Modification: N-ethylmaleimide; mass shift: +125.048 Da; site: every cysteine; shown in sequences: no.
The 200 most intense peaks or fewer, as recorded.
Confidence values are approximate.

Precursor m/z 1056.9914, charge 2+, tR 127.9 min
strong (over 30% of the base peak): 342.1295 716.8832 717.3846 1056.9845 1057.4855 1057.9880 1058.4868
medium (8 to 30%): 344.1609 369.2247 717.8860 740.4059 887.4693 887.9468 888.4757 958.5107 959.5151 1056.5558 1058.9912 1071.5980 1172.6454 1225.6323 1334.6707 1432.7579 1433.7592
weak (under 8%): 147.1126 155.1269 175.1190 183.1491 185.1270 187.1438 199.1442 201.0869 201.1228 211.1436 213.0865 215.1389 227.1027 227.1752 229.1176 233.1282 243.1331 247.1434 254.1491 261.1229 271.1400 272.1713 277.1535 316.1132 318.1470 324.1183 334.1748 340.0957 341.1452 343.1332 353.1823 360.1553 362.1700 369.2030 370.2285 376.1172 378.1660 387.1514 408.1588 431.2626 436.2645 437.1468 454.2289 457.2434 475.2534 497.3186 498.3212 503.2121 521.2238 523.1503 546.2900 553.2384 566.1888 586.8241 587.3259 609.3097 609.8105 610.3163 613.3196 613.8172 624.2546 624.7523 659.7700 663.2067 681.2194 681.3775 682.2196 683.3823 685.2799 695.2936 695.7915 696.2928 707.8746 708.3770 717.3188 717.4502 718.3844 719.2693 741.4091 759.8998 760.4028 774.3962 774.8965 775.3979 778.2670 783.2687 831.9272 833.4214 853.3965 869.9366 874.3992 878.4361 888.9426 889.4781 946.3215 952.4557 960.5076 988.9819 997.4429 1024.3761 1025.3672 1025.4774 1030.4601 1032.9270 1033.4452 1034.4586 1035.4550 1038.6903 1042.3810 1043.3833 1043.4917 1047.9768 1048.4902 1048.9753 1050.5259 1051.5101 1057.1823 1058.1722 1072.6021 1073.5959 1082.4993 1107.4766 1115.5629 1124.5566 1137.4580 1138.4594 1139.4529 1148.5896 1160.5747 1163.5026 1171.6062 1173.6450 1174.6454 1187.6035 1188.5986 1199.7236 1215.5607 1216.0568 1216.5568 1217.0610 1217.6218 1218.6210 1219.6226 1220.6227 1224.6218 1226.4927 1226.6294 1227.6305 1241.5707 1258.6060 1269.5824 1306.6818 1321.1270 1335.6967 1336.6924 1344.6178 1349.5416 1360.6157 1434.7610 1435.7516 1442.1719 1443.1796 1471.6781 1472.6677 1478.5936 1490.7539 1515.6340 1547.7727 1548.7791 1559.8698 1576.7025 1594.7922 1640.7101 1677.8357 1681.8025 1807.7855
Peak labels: 175.1190 y1 +R, 272.1713 y2 +P, 369.2247 y3 +P, 497.3186 y4 +K, 683.3823 y6 +GE, 740.4059 y7 +G, 887.4693 y8 +F, 958.5107 y9 +A, 1071.5980 y10 +L, 1172.6454 y11 +T, 586.8241 y11(2+), 1335.6967 y12 +Y, 1432.7579 y13 +P, 716.8832 y13(2+), 1547.7727 y14 +D, 774.3962 y14(2+), 340.0957 b2 +(pyro)-QC, 437.1468 b3 +P, 566.1888 b4 +E, 681.2194 b5 +D, 778.2670 b6 +P, 1042.3810 b8 +YT, 1226.4927 b10 +LA, 707.8746 y13-H2O(2+), 878.4361 y16-H2O(2+), 663.2067 b5-H2O, 1024.3761 b8-H2O, 1137.4580 b9-H2O, 1047.9768 precursor-H2O(2+), 1056.9845 precursor(2+), 185.1270 int(LA), 187.1438 int(TL-CO), 213.0865 int(DP), 215.1389 int(TL), 227.1027 int(PE), 233.1282 int(PY-CO), 261.1229 int(PY), 324.1183 int(PED-H2O), 342.1295 int(PED), 344.1609 int(PYT-H2O), 362.1700 int(PYT), 475.2534 int(PYTL), 546.2900 int(PYTLA), 343.1332 int(PED) 13C, 370.2285 y3 13C, 498.3212 y4 13C, 587.3259 y11(2+) 13C, 682.2196 b5 13C, 708.3770 y13-H2O(2+) 13C, 717.3846 y13(2+) 13C, 717.8860 y13(2+) 13C2, 718.3844 y13(2+) 13C3, 741.4091 y7 13C, 774.8965 y14(2+) 13C, 775.3979 y14(2+) 13C2, 888.4757 y8 13C, 889.4781 y8 13C2, 959.5151 y9 13C, 1043.3833 b8 13C, 1057.4855 precursor(2+) 13C, 1057.9880 precursor(2+) 13C2, 1058.4868 precursor(2+) 13C3, 1072.6021 y10 13C, 1073.5959 y10 13C2, 1138.4594 b9-H2O 13C, 1139.4529 b9-H2O 13C2, 1173.6450 y11 13C, 1174.6454 y11 13C2, 1336.6924 y12 13C, 1433.7592 y13 13C, 1434.7610 y13 13C2, 1548.7791 y14 13C
Peptide: (pyro)-QCPEDPYTLAFGGEKPPR
Probability correct: 0.99
Modified residues: cyclisation to pyroglutamate on the N-terminus | Theoretical neutral mass: 2111.9622 Da | Mass error: +2.8 ppm | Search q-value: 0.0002 | Protein: Periodic tryptophan protein 1 homolog (nclb, A1Z8D0) | Location: 420-437 | Precursor neutral mass: 2111.968 Da

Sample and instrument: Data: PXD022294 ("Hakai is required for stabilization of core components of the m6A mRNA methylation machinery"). Source organism: Drosophila melanogaster. Protease: trypsin. Fragmentation by HCD; spectra measured on Q Exactive Plus.